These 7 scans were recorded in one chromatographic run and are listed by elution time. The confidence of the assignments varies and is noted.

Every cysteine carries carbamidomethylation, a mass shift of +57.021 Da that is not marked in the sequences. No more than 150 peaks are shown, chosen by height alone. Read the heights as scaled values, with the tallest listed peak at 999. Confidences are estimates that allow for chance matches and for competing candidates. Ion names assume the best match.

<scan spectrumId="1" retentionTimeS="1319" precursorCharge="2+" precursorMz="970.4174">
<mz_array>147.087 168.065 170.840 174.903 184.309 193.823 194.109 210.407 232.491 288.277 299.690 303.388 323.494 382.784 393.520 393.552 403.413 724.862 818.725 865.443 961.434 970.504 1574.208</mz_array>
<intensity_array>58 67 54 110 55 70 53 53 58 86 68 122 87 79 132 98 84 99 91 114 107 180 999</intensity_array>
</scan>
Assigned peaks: none
Sequences that fit: unassigned

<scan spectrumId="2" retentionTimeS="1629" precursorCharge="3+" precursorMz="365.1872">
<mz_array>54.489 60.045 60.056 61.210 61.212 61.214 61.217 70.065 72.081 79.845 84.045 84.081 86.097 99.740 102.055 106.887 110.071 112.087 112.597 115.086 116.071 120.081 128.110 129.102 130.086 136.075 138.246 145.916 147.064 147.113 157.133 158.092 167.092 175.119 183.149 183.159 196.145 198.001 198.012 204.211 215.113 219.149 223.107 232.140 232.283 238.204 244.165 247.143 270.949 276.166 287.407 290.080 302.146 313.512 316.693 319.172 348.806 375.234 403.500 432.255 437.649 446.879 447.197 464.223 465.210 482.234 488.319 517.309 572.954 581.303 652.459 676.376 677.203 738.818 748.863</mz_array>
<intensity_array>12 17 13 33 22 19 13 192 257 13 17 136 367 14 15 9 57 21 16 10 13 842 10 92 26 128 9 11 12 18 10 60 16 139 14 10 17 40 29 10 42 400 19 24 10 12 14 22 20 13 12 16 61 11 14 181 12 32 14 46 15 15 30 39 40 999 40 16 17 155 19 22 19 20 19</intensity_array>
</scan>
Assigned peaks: 175.12 y_1; 319.17 y_3; 432.26 y_4; 676.38 y_6; 290.08 b_2; 158.09 y_1-NH3; 302.15 y_3-NH3; 60.05 S immonium; 70.07 P immonium; 84.05 E-H2O immonium; 84.08 K-NH3 immonium; 86.10 L/I immonium; 102.06 E immonium; 112.09 R-NH3 immonium; 120.08 F immonium
Sequences that fit:
1) CEKPFLGSR - possible

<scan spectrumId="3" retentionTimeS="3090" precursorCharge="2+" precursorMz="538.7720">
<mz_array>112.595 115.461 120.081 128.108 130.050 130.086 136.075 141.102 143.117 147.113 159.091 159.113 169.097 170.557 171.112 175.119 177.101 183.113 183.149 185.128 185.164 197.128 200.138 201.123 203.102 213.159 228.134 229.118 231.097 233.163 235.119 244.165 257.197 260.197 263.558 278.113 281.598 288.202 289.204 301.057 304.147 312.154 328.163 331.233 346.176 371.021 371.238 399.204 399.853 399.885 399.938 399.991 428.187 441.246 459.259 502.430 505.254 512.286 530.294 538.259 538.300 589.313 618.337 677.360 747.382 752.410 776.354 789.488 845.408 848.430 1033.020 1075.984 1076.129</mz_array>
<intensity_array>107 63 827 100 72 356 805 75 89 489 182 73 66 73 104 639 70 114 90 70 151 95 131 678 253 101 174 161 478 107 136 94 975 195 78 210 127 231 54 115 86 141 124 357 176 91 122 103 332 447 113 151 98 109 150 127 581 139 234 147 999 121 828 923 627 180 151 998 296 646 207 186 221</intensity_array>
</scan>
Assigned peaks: 175.12 y_1; 505.25 y_4; 618.34 y_5; 747.38 y_6; 848.43 y_7; 229.12 b_2; 312.15 b_3-H2O; 201.12 a_2
Sequences that fit:
1) DLTEIVACR - probable

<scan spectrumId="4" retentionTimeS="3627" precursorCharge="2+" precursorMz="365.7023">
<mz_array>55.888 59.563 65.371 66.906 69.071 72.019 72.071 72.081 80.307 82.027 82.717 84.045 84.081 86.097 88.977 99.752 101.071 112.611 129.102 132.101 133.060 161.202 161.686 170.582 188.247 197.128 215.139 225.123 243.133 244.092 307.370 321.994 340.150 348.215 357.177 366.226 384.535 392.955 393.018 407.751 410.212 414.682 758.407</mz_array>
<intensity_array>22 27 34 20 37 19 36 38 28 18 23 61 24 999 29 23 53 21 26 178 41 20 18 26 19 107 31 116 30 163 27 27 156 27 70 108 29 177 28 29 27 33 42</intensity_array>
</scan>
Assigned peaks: none
Sequences that fit: not identified

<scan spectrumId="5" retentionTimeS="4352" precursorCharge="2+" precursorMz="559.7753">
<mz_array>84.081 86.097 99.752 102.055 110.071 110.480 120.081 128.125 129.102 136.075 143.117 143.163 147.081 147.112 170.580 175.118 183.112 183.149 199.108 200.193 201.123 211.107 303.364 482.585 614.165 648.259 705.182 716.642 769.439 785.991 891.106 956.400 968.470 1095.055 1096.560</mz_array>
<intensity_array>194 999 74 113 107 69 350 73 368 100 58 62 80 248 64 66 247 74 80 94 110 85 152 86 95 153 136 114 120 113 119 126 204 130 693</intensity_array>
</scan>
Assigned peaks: none
Sequences that fit: no confident match

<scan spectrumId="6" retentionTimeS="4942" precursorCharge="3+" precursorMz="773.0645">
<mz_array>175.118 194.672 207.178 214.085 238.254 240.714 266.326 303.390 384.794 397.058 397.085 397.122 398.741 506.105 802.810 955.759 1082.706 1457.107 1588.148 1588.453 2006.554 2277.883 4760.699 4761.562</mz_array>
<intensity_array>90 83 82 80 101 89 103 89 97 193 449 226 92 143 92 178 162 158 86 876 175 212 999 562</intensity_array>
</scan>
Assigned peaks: none
Sequences that fit: unknown

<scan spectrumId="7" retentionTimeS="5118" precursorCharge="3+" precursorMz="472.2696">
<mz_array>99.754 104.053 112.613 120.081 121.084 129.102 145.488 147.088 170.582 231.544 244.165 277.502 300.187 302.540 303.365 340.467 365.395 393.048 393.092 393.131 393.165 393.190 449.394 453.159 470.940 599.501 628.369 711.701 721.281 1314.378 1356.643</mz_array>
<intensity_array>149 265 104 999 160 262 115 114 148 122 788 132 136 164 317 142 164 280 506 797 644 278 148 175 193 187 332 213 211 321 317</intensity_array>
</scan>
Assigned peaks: none
Sequences that fit: no peptide assigned

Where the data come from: The sample analysed here came from Schistosoma mansoni. Peptides were produced with trypsin as the protease. MS/MS acquired on Q Exactive HF.